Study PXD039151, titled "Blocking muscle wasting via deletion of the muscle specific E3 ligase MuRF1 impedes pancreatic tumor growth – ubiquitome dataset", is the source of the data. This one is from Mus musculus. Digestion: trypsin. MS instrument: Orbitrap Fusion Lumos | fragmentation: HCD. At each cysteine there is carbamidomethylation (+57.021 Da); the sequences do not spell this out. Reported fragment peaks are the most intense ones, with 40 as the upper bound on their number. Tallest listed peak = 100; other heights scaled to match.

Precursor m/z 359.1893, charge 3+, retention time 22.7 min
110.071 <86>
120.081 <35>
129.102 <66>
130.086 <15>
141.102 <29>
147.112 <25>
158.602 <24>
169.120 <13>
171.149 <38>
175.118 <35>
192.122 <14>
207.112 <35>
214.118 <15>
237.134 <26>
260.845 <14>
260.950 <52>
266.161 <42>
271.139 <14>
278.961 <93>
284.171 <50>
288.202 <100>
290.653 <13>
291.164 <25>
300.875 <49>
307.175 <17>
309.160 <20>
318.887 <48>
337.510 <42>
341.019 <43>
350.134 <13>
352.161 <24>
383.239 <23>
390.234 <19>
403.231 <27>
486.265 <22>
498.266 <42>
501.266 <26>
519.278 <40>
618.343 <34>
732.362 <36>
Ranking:
  TK(+114.04)SFDVHK 99%
Precursor error: +0.2 ppm
Intensity explained: 39%
Backbone bonds with an ion: 5 of 7
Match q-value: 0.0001
Source protein: Kelch-like protein 31 (Klhl31, Q8BWA5)
Protein's organism: Mus musculus
Measured neutral mass: 1074.546 Da
Peak identities: 110.071 imm H | 129.102 y1-H2O | 284.171 y2 | 266.161 y2-H2O | 498.266 y4 | 732.362 y6 | 120.081 imm F | 207.112 b3-H2O^2+ | 403.231 a3 | 147.112 y1 | 352.161 int. DVH | 383.239 y3 | 130.086 y1-NH3 | 192.122 y3^2+ | 350.134 int. SFD
Looks chimeric with: VVEVGSK/2 at m/z 359.21, with 291.164 y3 | 390.234 y4 | 519.278 y5 | 618.343 y6